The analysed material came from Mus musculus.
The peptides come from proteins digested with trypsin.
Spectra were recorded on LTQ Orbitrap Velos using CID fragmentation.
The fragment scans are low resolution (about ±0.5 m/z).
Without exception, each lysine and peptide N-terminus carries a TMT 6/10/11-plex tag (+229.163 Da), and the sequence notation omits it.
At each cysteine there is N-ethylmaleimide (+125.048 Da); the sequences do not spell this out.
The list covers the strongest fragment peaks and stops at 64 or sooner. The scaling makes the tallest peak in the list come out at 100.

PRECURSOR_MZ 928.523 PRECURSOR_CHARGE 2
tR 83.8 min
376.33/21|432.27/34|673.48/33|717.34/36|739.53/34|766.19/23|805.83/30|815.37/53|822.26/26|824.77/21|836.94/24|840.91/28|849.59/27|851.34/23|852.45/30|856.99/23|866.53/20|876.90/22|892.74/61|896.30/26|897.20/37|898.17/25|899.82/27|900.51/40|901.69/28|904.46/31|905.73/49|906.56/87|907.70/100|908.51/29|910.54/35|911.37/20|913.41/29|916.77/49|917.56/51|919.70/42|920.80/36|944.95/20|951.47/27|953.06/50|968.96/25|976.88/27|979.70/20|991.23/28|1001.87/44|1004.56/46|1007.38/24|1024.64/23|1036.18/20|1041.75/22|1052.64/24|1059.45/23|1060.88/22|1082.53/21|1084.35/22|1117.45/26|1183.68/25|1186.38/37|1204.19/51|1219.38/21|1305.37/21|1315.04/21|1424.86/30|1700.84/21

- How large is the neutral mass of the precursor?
  Subtract 1.00728 from the m/z and multiply the result by 2: 1855.031 Da.

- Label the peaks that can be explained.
  376.33 = y1 +K; 739.53 = y4 +SFE; 852.45 = y5 +L; 951.47 = y6 +V; 1052.64 = y7 +T; 1183.68 = y8 +M; 1424.86 = y10 +LQ; 432.27 = b2 +SD; 673.48 = b4 +LQ; 905.73 = b6 +MT; 1004.56 = b7 +V; 1117.45 = b8 +L; 919.70 = precursor-H2O++

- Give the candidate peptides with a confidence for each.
  SDLQMTVLSFEK (99%)

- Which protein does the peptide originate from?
  Ubiquitin-like modifier-activating enzyme 6 (Uba6, Q8C7R4), residues 840 to 851.